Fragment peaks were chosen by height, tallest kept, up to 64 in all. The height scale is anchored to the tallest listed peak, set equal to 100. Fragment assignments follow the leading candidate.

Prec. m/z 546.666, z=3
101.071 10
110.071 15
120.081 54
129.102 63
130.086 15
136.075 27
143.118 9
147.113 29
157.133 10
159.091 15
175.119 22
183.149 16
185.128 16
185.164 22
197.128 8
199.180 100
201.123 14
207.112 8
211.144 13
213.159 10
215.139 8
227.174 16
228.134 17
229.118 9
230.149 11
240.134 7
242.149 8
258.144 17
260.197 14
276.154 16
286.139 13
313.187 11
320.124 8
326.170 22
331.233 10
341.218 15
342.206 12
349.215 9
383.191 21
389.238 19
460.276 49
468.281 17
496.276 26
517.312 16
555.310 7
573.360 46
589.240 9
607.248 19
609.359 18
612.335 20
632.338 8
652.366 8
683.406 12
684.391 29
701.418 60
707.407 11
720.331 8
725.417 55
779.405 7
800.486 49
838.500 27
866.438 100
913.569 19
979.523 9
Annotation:
147.11	y1 +K
276.15	y2 +E
389.24	y3 +L
460.28	y4 +A
573.36	y5 +I
701.42	y6 +Q
800.49	y7 +V
913.57	y8 +L
230.15	b2 +TK
555.31	b5 +PLD
612.34	b6 +G
725.42	b7 +I
838.50	b8 +L
129.10	y1-H2O
130.09	y1-NH3
258.14	y2-H2O
683.41	y6-H2O
684.39	y6-NH3
342.21	y6-H2O²⁺
707.41	b7-H2O
286.14	int. LDG
313.19	int. QIA
326.17	int. PLD
341.22	int. LVQ
383.19	int. PLDG
496.28	int. PLDGI
609.36	int. PLDGIL
101.07	immonium Q
Candidate sequences:
* TKPLDGILVQIALEK - 0.99
Theoretical neutral mass: 1636.9764 Da
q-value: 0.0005
Measured neutral mass: 1636.976 Da
Order not shown by the fragments: T1-K2, P3-D5

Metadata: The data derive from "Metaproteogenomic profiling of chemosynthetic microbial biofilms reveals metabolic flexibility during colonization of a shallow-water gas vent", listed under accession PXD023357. Sample conditions: organism: microbial mat metagenome (Epsilon- and Gammaproteobacteria); material: filamentous microbial biofilm; setting: shallow-water marine gas vent, about 3 m depth; extract: total protein, Laemmli buffer and urea, in-gel trypsin digest; method: label-free nanoLC-MS/MS, C18, Q Exactive HF, data-dependent acquisition. Protease: trypsin.